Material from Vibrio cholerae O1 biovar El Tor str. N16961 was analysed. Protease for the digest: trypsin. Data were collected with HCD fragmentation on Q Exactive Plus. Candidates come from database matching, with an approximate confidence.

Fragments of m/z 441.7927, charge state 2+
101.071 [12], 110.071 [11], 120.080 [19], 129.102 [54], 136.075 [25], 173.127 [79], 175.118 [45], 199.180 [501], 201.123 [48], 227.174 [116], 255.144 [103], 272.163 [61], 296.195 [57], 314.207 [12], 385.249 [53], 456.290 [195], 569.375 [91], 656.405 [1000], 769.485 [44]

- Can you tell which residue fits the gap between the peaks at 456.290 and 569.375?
  The gap is 113.085, which matches leucine or isoleucine (L/I), residue mass 113.084.

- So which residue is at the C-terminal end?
  Arginine (R).

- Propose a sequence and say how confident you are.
  LISIALPR
Est. probability: 99%

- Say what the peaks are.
  173.13: int. IS-CO, 175.12: y1, 199.18: a2, 201.12: int. IS, 227.17: b2, 255.14: y2-NH3, 296.20: b3-H2O, 314.21: b3, 456.29: y4, 569.38: y5, 656.41: y6, 769.49: y7

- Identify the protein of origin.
  Large ribosomal subunit protein uL5 (rplE, Q9KNZ6), residues 103 to 110.

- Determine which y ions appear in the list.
  y1, y4, y5, y6 and y7.

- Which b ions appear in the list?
  b2 and b3.

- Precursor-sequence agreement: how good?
  Expected m/z 441.7922; deviation +1.1 ppm.